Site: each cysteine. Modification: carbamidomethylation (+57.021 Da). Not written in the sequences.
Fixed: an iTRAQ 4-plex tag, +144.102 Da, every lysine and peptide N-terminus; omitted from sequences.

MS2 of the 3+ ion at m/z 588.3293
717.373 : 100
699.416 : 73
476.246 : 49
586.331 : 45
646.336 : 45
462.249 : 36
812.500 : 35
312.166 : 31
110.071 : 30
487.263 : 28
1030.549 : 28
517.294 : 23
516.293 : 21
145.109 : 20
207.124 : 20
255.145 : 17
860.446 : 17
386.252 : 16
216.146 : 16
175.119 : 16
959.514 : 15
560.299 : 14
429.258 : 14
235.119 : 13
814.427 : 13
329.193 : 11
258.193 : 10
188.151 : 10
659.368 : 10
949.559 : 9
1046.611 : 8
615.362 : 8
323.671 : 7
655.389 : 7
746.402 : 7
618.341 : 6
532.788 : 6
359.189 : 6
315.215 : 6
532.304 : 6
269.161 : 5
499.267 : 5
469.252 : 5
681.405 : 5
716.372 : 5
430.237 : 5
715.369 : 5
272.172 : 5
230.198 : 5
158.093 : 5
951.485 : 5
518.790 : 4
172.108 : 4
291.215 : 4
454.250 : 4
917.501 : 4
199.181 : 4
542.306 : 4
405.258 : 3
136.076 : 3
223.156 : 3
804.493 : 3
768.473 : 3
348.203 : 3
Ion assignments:
immonium H: 110.071
tag ion: 145.109
y1-NH3: 158.093
y1: 175.119
internal PH-CO: 207.124
a1: 230.198
internal PH: 235.119
b1: 258.193
y3-NH3: 312.166
y3: 329.193
internal PHI: 348.203
b2: 386.252
y4: 430.237
y5-H2O: 469.252
b7++: 476.246
y5: 487.263
b3: 517.294
b8++: 532.788
y6: 586.331
a4: 618.341
b4: 646.336
y7-H2O: 681.405
y7: 699.416
b5: 717.373
y8: 812.500
b6: 814.427
y9: 949.559
b7: 951.485
y10: 1046.611
Potential peptides:
#1 LQMEAPHIIVGTPGR, probability 0.95
Mods: only the fixed ones
Molecular formula: C75[13C]3H131N22[15N]O21S
Monoisotopic mass: 1761.9682 Da
Precursor error: -1.2 ppm
Cleavages seen: 13 of 14
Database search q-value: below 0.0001
Source protein: Eukaryotic initiation factor 4A-I (Eif4a1, P60843)
Protein positions: 147-161
Taxon: Mus musculus
Observed mass: 1761.966 Da
Order taken from the database: P13-G14

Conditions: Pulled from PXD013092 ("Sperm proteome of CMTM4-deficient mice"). The sample derives from Mus musculus. Sample conditions: material: sperm; itraq mix: Cmtm4 knockout and wild type. Digestion protease: trypsin. MS/MS acquired on Q Exactive.